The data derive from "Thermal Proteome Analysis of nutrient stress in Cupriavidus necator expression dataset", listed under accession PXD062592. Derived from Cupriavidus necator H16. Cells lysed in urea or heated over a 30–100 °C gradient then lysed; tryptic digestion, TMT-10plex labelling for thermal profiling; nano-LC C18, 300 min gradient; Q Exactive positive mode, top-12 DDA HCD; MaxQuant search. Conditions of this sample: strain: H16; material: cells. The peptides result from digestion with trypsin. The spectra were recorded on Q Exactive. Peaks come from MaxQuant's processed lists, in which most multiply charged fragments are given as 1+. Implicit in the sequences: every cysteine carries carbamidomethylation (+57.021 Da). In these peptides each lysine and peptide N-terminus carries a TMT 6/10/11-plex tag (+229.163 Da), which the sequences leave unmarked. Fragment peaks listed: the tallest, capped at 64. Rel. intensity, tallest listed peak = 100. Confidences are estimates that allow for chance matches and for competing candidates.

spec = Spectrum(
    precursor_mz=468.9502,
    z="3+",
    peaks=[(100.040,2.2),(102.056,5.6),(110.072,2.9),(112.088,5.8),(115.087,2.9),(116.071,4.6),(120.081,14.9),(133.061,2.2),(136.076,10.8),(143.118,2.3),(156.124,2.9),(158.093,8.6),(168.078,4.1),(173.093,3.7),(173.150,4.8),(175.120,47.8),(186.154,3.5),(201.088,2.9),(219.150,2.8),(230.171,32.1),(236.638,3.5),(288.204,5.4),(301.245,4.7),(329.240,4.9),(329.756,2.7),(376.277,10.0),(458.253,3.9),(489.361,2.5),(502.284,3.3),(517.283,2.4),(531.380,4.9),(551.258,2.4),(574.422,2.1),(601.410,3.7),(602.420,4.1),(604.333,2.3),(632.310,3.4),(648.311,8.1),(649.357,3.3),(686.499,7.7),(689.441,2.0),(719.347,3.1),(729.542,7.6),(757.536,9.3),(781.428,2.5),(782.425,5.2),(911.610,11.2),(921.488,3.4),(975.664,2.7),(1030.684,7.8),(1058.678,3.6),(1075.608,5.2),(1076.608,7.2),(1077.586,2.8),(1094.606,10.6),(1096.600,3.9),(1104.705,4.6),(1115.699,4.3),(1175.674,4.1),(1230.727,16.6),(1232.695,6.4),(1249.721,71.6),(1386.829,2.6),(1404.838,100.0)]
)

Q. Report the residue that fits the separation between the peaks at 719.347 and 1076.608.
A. Taking the difference yields 357.261, in agreement with lysine (K) with a TMT 6/10/11-plex tag, residue mass 357.258.

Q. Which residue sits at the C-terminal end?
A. R, arginine.

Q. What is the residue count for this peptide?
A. A total of 9 residues.

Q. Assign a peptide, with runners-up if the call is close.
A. VKAPGFGDR
Confidence in the match: 99%
Competing matches: none

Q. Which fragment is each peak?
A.
m/z 112.088: R-NH3 immonium
m/z 120.081: F immonium
m/z 158.093: y1-NH3
m/z 175.120: y1
m/z 230.171: whole tag
m/z 301.245: a1
m/z 329.240: b1
m/z 551.258: y5
m/z 648.311: y6
m/z 686.499: b2
m/z 719.347: y7
m/z 729.542: a3
m/z 757.536: b3
m/z 911.610: b5
m/z 1030.684: a6
m/z 1058.678: b6
m/z 1076.608: y8
m/z 1115.699: b7
m/z 1230.727: b8
m/z 1404.838: parent

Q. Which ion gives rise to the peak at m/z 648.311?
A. m/z 648.311 is due to y6, that is, the last 6 residues (PGFGDR), charge 1+.